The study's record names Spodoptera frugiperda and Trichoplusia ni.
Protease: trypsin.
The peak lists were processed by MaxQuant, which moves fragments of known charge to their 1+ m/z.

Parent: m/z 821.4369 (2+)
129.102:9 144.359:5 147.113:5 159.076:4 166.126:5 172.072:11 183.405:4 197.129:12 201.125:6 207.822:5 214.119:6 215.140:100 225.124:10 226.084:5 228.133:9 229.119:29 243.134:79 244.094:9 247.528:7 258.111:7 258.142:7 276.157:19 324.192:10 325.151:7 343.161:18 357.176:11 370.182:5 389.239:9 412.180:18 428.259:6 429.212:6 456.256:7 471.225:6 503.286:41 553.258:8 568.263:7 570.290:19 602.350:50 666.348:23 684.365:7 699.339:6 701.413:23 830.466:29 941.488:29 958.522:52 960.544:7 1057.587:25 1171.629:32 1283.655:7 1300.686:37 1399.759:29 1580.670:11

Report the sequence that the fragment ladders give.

For the precursor at m/z 821.4369 in charge state 2+, the neutral mass is 1640.859 Da.

Stepping through the y ions from the C-terminus, beginning from water plus a proton (19.018):
y1 147.113: +128.095 = K
y2 276.157: +129.044 = E
y3 389.239: +113.082 = L/I
y4 503.286: +114.047 = N
y5 602.350: +99.064 = V
y6 701.413: +99.063 = V
y7 830.466: +129.053 = E
y8 958.522: +128.056 = Q
y9 1057.587: +99.065 = V
y10 1171.629: +114.042 = N
y11 1300.686: +129.057 = E
y12 1399.759: +99.073 = V
The whole peptide (MH+) lies 242.11 above the last y ion, matching a mass that would fit E + L/I, or N + Q

Reading the b ions from the N-terminus, with a proton (1.007) as the start:
b2 243.134: +242.127 = a mass that would fit E + L/I, or K + N
b 684.365: +441.231 = residues left unassigned

Together the steps give (242.127 Da)VENVQEVVNLEK, with each open stretch written as its mass. Read L as L or I.

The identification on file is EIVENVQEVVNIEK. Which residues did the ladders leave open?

242.127: EI, 242.127 by calculation
Peptide mass: 1640.862 Da (calculated).

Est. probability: 99%
Marked peaks: y1-H2O 129.102, y1 147.113, internal VE-CO 201.125, internal NV 214.119, a2 215.140, b2-H2O 225.124, internal EN-H2O 226.084, internal VQ 228.133, internal VE 229.119, b2 243.134, internal EN 244.094, internal QE 258.111, y2-H2O 258.142, y2 276.157, b3-H2O 324.192, internal VEN-H2O 325.151, internal VEN 343.161, internal VQE 357.176, y3 389.239, y4 503.286, b5-NH3 568.263, y5 602.350, b6-H2O 666.348, b6 684.365, y6 701.413, y7 830.466, y8-NH3 941.488, y8 958.522, y9 1057.587, y10 1171.629, y11-NH3 1283.655, y11 1300.686, y12 1399.759